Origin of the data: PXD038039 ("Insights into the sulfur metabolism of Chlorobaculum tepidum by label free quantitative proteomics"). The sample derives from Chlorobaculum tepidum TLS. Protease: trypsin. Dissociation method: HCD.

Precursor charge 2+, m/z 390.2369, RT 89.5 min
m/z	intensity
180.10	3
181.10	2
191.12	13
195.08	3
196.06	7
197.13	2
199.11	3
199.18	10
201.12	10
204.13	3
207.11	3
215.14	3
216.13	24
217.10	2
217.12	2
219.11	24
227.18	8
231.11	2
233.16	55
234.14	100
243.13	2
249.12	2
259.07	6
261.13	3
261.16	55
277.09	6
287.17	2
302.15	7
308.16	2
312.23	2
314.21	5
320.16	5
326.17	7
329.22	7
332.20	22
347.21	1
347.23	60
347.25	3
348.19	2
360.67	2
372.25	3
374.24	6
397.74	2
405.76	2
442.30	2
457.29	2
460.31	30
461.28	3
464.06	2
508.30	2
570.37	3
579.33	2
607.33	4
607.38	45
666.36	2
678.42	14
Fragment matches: internal-AF-CO at 191.12, internal-LL-CO at 199.18, internal-LS at 201.12, y2-H2O at 216.13, y2-NH3 at 217.12, internal-AF at 219.11, internal-LL at 227.18, internal-FL-CO at 233.16, y2 at 234.14, internal-FL at 261.16, b3-H2O at 302.15, internal-LLS at 314.21, b3 at 320.16, y3-H2O at 329.22, internal-AFL at 332.20, y3 at 347.23, internal-FLL at 374.24, y4-H2O at 442.30, y4 at 460.31, internal-FLLS at 461.28, y5 at 607.38, y6 at 678.42
Assignment: TAFLLSK - almost certain, 99%
Monoisotopic mass: 778.4589 Da
Error: +0.5 ppm
Matched intensity: 84%
Bonds covered: 5 of 6
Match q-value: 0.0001
Protein's organism: Chlorobaculum tepidum
Measured neutral mass: 778.459 Da
Residues whose order the peaks leave open: S6-K7